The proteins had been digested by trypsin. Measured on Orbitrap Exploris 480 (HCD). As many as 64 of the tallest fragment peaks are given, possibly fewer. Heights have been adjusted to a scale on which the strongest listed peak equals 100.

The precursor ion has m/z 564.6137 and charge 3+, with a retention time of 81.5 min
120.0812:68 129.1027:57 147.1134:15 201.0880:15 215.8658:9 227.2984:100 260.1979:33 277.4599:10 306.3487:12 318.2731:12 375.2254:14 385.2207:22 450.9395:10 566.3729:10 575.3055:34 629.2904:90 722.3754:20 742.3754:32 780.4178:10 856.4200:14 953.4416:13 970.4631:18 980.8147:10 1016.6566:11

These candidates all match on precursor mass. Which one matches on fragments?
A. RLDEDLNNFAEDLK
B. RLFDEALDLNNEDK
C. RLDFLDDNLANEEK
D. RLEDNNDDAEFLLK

(A)

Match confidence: 0.99
Peak labels: y1 at 147.1134 | y2 at 260.1979 | y3 at 375.2254 | y5 at 575.3055 | y6 at 722.3754 | b3 at 385.2207 | b5 at 629.2904 | b6 at 742.3754 | b7 at 856.4200 | b8 at 970.4631 | y1-H2O at 129.1027 | b8-NH3 at 953.4416 | int. AE at 201.0880 | immonium F at 120.0812